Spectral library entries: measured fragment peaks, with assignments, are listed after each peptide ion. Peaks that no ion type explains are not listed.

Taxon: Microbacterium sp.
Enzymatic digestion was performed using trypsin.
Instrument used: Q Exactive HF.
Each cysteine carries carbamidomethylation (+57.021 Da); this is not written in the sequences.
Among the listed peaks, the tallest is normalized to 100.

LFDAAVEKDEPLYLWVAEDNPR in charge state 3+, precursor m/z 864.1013
211.145  7% <int PL>, 233.165  20% <a2>, 255.145  10% <y2-NH3>, 258.108  22% <int DAA>, 261.161  12% <b2>, 272.172  27% <y2>, 334.138  9% <int FDA>, 374.205  8% <int PLY>, 376.187  12% <b3>, 386.214  31% <y3>,
501.241  22% <y4>, 518.257  10% <b5>, 630.287  29% <y5>, 701.320  100% <y6>, 746.376  8% <b7>, 800.389  89% <y7>, 986.463  78% <y8>, 1099.548  27% <y9>, 1118.554  9% <b10>, 1328.673  24% <b12>,
1604.819  11% <b14>
Conf.: secure

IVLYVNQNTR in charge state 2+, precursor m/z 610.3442
86.097  82% <imm. L/I>, 136.075  12% <imm. Y>, 175.119  12% <y1>, 185.164  100% <a2>, 213.159  89% <b2>, 249.159  24% <int LY-CO>, 277.153  11% <int LY>, 326.244  10% <b3>, 632.313  40% <y5>, 731.382  49% <y6>,
894.441  77% <y7>, 1007.527  84% <y8>
Conf.: secure